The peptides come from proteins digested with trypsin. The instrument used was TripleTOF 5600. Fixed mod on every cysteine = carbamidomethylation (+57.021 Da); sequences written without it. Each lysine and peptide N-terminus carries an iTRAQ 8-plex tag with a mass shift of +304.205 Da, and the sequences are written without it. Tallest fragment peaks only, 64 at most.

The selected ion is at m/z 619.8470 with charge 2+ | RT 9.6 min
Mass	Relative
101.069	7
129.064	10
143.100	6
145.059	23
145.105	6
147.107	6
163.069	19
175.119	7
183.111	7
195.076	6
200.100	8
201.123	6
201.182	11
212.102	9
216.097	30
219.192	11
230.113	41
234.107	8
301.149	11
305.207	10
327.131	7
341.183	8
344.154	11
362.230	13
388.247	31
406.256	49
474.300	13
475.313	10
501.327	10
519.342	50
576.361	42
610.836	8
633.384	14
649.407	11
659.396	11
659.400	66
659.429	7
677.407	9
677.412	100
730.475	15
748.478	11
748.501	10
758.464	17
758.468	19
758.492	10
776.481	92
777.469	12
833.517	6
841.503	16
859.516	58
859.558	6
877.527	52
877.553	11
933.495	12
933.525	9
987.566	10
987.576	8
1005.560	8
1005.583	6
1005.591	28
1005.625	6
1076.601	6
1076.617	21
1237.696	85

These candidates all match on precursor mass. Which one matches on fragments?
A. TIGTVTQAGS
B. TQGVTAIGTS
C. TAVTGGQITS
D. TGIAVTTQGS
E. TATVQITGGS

A

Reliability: 99%
Peak annotations: y2 163.069 | y3 234.107 | b1 406.256 | b2 519.342 | b3 576.361 | b4 677.412 | b5 776.481 | b6 877.527 | b7 1005.591 | b8 1076.617 | y2-H2O 145.059 | y3-H2O 216.097 | y4-H2O 344.154 | b2-H2O 501.327 | b4-H2O 659.400 | b5-H2O 758.468 | b6-H2O 859.516 | b7-H2O 987.576 | a5 748.478 | parent-H2O++ 610.836 | int(AG) 129.064 | int(TV-H2O) 183.111 | int(QA) 200.100 | int(TV) 201.123 | int(TQ-H2O) 212.102 | int(TQ) 230.113 | int(TQA) 301.149